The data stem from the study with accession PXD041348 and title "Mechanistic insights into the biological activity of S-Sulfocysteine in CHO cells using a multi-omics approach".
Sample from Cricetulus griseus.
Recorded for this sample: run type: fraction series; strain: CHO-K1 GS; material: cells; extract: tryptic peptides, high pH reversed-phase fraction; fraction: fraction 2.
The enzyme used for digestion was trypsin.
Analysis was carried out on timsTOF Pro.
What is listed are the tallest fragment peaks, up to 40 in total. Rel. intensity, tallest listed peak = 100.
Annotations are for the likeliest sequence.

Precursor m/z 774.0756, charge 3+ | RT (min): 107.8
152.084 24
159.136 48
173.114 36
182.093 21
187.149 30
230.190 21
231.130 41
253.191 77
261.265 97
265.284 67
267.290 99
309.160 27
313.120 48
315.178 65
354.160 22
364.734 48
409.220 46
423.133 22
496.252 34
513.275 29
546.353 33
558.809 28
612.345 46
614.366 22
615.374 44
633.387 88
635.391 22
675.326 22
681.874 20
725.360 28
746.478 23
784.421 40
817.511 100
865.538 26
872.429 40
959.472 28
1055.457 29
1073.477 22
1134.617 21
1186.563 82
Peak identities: 409.22 -> y4-NH3, 496.25 -> y5-NH3, 513.28 -> y5, 546.35 -> b2, 612.35 -> y6, 615.37 -> b3-H2O, 633.39 -> b3, 746.48 -> b4, 817.51 -> b5, 1055.46 -> y11-H2O, 1073.48 -> y11, 1134.62 -> b8, 1186.56 -> y12
ID: [+304.2071]-QISLASETLDSSGDVSPGPR (90%)
Elemental formula: C91[13C]7H163N25[15N]2O37
Calculated monoisotopic mass: 2319.1879 Da
Precursor error: +7.4 ppm
Bond coverage: 8 of 19
Precursor neutral mass: 2319.205 Da
Order not fixed by the main ion series: Q1-I2, S6-T8, D10-D14, S16-R20